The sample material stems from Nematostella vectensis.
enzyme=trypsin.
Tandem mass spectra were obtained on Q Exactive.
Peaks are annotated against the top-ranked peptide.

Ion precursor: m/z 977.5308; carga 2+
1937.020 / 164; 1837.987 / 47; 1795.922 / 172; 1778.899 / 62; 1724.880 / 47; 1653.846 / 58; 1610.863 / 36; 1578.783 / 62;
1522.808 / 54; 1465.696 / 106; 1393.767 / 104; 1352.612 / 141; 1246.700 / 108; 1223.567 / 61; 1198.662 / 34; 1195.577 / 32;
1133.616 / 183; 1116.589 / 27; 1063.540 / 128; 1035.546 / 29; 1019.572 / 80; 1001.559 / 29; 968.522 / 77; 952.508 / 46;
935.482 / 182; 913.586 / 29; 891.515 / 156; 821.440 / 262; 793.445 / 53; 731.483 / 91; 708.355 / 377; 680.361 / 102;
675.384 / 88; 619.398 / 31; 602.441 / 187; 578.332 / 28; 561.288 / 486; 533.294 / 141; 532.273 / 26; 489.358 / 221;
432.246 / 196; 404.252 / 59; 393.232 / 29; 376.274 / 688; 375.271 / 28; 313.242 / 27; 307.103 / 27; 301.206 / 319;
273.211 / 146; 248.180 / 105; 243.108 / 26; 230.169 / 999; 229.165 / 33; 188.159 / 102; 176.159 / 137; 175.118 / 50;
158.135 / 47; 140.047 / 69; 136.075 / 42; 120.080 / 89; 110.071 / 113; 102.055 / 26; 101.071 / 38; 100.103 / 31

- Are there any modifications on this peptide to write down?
  Yes, the peptide carries a TMT 6/10/11-plex tag on the N-terminus, carbamidomethylation on C8 and a TMT 6/10/11-plex tag on K12.

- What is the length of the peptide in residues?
  Residue count: 12.

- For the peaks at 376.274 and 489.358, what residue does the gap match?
  Delta = 113.084; match: leucine or isoleucine (L/I) (residue mass 113.084).

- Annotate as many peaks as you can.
  376.27 y1+, 489.36 y2+, 602.44 y3+, 731.48 y4+, 891.52 y5+, 1019.57 y6+, 1133.62 y7+, 1246.70 y8+, 1393.77 y9+, 1522.81 y10+, 1653.85 y11+, 301.21 b1+, 432.25 b2+, 561.29 b3+, 708.36 b4+, 821.44 b5+, 935.48 b6+, 1063.54 b7+, 1223.57 b8+, 1352.61 b9+, 1465.70 b10+, 1578.78 b11+, 1001.56 y6-H2O+, 1116.59 y7-NH3+, 273.21 a1+, 404.25 a2+, 533.29 a3+, 680.36 a4+, 793.45 a5+, 1035.55 a7+, 1195.58 a8+, 968.52 precursor-H2O++, 243.11 int. NQ, 101.07 immonium Q, 102.06 immonium E, 120.08 immonium F, 230.17 whole tag

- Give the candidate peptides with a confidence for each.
  1) [TMT6plex]-AMEFLNQC[Carbamidomethyl]ELLK[TMT6plex] (confidence 99%)

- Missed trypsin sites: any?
  No.

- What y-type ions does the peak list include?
  y1, y2, y3, y4, y5, y6, y7, y8, y9, y10 and y11.